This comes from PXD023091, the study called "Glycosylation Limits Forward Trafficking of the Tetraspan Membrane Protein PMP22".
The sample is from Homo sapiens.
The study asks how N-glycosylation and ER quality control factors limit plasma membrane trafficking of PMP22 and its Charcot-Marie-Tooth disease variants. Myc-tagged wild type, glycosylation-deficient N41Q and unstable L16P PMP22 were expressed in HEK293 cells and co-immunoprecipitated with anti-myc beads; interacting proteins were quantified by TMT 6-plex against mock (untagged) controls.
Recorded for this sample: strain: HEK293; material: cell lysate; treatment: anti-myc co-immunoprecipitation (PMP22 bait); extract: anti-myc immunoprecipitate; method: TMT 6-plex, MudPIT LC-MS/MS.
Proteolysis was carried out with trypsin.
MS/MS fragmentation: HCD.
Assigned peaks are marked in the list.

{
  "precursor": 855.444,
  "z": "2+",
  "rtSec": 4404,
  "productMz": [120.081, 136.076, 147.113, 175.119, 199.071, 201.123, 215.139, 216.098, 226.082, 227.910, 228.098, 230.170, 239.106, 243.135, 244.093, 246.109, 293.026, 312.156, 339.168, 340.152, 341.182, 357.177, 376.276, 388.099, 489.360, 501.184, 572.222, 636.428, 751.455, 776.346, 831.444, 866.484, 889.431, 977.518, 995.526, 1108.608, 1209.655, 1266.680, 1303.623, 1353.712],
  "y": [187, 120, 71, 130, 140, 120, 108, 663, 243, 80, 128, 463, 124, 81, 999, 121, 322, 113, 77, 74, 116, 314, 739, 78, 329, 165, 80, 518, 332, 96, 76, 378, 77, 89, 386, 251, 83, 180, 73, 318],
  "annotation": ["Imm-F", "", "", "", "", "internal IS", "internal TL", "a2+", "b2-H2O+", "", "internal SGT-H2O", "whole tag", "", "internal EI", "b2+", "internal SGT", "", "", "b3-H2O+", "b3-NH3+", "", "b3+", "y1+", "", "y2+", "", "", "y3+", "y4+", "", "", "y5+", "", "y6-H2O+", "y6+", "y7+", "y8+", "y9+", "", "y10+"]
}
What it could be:
  NEISGTLEDDFLK(+229.16) | high
Modifications: a TMT 6/10/11-plex tag on K13 | Share of listed intensity explained: 79% | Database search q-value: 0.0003 | Protein match: Uncharacterized protein NKAPD1 (NKAPD1, Q6ZUT1) | Neutral mass: 1708.873 Da